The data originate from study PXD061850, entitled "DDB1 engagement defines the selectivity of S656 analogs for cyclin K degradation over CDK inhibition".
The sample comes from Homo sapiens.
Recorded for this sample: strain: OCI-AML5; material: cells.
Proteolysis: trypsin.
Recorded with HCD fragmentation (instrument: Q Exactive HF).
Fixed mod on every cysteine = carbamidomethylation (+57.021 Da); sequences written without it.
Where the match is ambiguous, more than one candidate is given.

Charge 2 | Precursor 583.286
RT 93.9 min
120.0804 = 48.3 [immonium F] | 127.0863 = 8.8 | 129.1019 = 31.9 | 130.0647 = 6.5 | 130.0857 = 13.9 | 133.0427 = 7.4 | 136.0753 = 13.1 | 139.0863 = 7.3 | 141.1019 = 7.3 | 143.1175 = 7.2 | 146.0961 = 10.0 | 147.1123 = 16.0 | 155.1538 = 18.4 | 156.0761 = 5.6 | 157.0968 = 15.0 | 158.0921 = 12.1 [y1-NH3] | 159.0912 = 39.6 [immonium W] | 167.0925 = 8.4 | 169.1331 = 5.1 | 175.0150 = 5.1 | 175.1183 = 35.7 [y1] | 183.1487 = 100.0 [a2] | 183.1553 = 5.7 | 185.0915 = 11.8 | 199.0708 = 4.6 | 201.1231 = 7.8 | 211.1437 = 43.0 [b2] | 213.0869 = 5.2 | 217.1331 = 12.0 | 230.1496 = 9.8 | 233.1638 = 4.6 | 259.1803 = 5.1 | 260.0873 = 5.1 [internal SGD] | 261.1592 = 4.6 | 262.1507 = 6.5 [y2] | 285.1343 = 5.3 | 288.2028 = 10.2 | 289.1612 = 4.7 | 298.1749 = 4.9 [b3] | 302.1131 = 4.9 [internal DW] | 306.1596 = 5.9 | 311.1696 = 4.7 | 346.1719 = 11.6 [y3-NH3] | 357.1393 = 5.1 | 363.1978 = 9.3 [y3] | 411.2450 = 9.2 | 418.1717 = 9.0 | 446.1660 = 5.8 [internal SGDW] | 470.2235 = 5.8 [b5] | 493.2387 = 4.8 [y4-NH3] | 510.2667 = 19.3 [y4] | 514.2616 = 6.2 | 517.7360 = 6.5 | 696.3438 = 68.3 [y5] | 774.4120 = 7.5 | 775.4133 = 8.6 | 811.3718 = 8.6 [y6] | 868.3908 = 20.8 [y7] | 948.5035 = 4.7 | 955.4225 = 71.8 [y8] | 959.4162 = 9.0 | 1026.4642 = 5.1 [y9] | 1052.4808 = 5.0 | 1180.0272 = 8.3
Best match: [+26.0157]-LASGDWFTSR (prob. 85%) / other (prob. 15%)
Modified residues: an acetaldehyde adduct on the N-terminus
Calculated monoisotopic mass: 1164.5564 Da
Matched intensity: 59%
Cleavages seen: 9 of 9
Protein's organism: Homo sapiens